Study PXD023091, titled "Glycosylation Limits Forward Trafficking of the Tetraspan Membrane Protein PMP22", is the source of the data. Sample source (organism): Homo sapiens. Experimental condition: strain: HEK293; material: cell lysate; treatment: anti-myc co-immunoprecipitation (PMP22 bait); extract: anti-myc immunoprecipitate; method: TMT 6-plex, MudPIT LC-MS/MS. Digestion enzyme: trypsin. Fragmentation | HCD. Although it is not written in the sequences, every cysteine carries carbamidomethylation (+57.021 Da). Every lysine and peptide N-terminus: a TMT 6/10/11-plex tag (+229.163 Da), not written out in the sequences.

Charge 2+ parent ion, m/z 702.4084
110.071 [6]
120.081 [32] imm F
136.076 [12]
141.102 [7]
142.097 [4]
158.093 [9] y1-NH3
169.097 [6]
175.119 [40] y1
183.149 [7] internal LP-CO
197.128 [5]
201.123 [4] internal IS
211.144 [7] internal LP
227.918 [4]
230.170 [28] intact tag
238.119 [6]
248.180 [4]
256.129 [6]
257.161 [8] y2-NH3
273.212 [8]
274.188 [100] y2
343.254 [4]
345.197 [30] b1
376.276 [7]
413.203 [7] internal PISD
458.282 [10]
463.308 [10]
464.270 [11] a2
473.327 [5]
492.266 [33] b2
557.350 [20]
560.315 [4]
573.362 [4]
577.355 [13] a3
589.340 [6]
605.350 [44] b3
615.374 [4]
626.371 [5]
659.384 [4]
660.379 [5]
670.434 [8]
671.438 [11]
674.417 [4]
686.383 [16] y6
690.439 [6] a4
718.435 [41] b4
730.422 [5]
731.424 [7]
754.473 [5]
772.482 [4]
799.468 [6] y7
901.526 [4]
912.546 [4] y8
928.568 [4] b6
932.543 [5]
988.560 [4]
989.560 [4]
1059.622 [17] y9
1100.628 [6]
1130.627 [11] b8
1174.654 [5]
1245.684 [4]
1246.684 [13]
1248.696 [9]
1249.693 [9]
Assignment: DFILPISDVR
Estimated confidence: very high, 99%
Not ruled out: nothing close
Calculated mass: 1402.8023 Da | Bonds covered: 7 of 9 | Protein: Monofunctional C1-tetrahydrofolate synthase, mitochondrial (MTHFD1L, Q6UB35) | Location: 926-935 | Organism: Homo sapiens | Measured neutral mass: 1402.802 Da